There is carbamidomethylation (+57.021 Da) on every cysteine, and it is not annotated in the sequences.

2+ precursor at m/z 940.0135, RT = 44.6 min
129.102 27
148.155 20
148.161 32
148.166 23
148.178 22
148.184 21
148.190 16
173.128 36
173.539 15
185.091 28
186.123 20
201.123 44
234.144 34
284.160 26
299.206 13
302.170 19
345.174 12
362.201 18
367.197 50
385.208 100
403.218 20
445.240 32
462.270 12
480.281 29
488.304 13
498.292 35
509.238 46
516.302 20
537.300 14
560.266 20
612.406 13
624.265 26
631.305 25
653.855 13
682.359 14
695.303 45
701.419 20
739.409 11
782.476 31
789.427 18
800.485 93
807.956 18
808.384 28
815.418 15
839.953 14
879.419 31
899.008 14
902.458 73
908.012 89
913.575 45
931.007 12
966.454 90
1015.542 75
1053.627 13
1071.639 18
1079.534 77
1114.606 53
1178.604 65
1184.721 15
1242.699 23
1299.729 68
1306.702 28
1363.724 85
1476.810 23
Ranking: {"SLTTLGKVISALADM(ox)QSK": "99%"}
Modified residues: oxidation on M15; Chemical formula: C80H143N21O28S; Theoretical neutral mass: 1878.0132 Da; Share of listed intensity explained: 84%; Backbone bonds with an ion: 15 of 17; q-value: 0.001; Source protein: Kinesin-like protein KIF1C (KIF1C, O43896); Location: 274-291; Neutral mass: 1878.012 Da; Order taken from the database: S1-L2, S17-K18
Identified fragments:
y1-H2O: 129.102
a2: 173.128
internal GK: 186.123
b2: 201.123
y2: 234.144
b3-H2O: 284.160
internal LGK: 299.206
b3: 302.170
y3-NH3: 345.174
y3: 362.201
b4-H2O: 385.208
b4: 403.218
y4-CH4SO: 445.240
a5: 488.304
b5-H2O: 498.292
y4: 509.238
b5: 516.302
y5-CH4SO: 560.266
y5: 624.265
y6-CH4SO: 631.305
y12(2+): 653.855
y13(2+): 682.359
y6: 695.303
b7: 701.419
b8-H2O: 782.476
y15(2+): 789.427
b8: 800.485
y16-CH4SO(2+): 807.956
y7: 808.384
y16(2+): 839.953
y8: 879.419
y9-CH4SO: 902.458
precursor-CH4SO(2+): 908.012
b9: 913.575
precursor-H2O(2+): 931.007
y9: 966.454
y10-CH4SO: 1015.542
b11-H2O: 1053.627
b11: 1071.639
y10: 1079.534
y11-CH4SO: 1114.606
y11: 1178.604
b12: 1184.721
y12-CH4SO: 1242.699
y13-CH4SO: 1299.729
y12: 1306.702
y13: 1363.724
y14: 1476.810

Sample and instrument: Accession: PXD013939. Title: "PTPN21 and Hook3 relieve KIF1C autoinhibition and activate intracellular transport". Material from Homo sapiens was analysed. Recorded for this sample: material: purified recombinant KIF1C-GFP; treatment: none (KIF1C alone); salt: 150 mM NaCl. Proteins were digested with trypsin. Instrument = Orbitrap Fusion.